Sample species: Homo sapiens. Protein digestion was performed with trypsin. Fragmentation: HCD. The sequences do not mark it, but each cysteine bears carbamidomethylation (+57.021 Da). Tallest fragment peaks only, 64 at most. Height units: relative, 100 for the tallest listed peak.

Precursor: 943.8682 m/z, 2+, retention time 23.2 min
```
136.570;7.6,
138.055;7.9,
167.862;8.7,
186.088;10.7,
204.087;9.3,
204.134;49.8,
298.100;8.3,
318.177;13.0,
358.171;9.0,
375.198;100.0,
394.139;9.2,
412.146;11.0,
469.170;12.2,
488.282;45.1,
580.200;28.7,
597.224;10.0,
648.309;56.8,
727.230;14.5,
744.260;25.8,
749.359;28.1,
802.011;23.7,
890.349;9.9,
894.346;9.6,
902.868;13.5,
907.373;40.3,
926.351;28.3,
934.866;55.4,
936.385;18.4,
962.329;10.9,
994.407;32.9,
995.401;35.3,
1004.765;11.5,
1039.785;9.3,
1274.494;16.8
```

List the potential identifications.
(-17.03)-QGENGQM(+15.99)M(+15.99)SCTCLGNGK - fairly high

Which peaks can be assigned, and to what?
* 375.198 = y4
* 648.309 = y6
* 204.134 = y2
* 488.282 = y5
* 580.200 = b6-NH3
* 749.359 = y7
* 744.260 = b7
* 727.230 = b7-NH3
* 318.177 = y3
* 469.170 = b5
* 412.146 = b4
* 186.088 = internal GQ
* 597.224 = b6
* 394.139 = b4-H2O
* 358.171 = y4-NH3
* 298.100 = b3

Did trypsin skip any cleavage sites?
Zero.

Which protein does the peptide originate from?
Fibronectin (FN1, P02751), residues 2358 to 2374.

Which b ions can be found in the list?
b3, b4, b5, b6 and b7.